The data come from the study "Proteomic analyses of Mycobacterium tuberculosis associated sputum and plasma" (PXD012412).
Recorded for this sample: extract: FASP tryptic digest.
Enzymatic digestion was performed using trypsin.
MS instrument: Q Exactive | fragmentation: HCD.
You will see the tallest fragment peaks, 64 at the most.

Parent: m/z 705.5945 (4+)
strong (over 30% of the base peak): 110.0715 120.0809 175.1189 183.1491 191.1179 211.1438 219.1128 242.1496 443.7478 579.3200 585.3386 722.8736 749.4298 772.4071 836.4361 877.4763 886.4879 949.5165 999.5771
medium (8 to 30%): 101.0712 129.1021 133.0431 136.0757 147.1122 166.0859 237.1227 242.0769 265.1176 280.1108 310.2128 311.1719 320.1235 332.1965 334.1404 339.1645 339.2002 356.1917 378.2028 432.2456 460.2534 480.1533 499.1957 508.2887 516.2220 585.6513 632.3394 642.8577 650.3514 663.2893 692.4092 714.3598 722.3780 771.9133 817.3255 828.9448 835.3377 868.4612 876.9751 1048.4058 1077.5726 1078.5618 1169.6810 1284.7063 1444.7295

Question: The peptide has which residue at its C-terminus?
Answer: Arginine, i.e. R.

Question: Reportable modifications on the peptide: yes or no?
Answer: Yes - carbamidomethylation on C5, carbamidomethylation on C15 and deamidation on N16.

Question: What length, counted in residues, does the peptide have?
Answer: The peptide has 27 residues.

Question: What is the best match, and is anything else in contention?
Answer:
  QAGVC[Carbamidomethyl]FGDSGSPLVC[Carbamidomethyl]N[Deamidated]GLIHGIASFVR	0.99

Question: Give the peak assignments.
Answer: 101.0712 a1 | 110.0715 imm. H | 120.0809 imm. F | 133.0431 imm. C(cam) | 175.1189 y1 | 183.1491 internal-PL-CO | 211.1438 internal-PL | 242.1496 internal-GIA | 310.2128 internal-PLV | 320.1235 internal-FGD | 339.1645 b4-NH3 | 356.1917 b4 | 443.7478 y8++ | 480.1533 internal-C[Carbamidomethyl]FGD | 499.1957 b5-NH3 | 508.2887 y4 | 516.2220 b5 | 579.3200 y5 | 585.3386 y11++ | 642.8577 y12++ | 663.2893 b6 | 692.4092 y6 | 714.3598 y13-NH3++ | 722.8736 y13++ | 749.4298 y7 | 772.4071 y14++ | 817.3255 b8-H2O | 828.9448 y15++ | 835.3377 b8 | 868.4612 y16-H2O++ | 877.4763 y16++ | 886.4879 y8 | 999.5771 y9 | 1048.4058 b11-H2O | 1169.6810 y11 | 1284.7063 y12 | 1444.7295 y13

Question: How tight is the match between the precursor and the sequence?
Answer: The calculated value is m/z 705.5955, and the resulting error is -1.5 ppm.

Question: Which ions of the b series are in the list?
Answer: b4, b5, b6 and b8.